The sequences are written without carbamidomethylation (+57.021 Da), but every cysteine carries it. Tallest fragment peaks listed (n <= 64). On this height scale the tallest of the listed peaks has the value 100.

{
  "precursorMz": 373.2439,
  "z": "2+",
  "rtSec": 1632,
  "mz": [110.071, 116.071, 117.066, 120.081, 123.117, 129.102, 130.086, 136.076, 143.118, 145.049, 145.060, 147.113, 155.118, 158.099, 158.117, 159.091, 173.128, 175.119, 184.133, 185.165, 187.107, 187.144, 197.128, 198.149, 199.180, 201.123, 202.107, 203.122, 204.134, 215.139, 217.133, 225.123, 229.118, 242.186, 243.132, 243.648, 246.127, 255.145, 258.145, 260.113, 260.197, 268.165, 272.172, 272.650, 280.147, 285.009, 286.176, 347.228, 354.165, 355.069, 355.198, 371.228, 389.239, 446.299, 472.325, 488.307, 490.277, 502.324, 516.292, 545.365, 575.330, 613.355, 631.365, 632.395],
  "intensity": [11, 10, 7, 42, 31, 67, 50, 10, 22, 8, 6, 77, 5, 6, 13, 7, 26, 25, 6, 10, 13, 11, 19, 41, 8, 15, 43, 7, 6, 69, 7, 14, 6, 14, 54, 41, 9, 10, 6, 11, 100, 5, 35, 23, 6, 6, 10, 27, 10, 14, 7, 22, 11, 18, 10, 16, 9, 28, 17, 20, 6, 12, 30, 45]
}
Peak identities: 260.197 -> y2+, 147.113 -> y1+, 215.139 -> y4-NH3++, 129.102 -> y1-H2O+, 130.086 -> y1-NH3+, 632.395 -> y6+, 347.228 -> y3+, 173.128 -> a2+, 545.365 -> y5+, 446.299 -> y4+, 201.123 -> b2+, 242.186 -> y2-H2O+, 286.176 -> internal-SVV, 268.165 -> internal-SVV-H2O
Candidate: LSVVSLK (prob. 0.99)
Mods: none
Elemental formula: C34H64N8O10
Calculated monoisotopic mass: 744.4745 Da
Precursor error: -1.7 ppm
Matched intensity: 41%
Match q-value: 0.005

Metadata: Organism(s): Homo sapiens. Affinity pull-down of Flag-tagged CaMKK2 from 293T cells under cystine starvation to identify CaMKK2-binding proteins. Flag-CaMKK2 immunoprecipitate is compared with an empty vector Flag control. Sample conditions: strain: HEK293T; material: cells; genotype: overexpression of Flag-CaMKK2; treatment: pull-down with bait Flag-CaMKK2; extract: anti-Flag immunoprecipitate. The peptides result from digestion with trypsin. Precursors were fragmented using HCD; instrument: Q Exactive.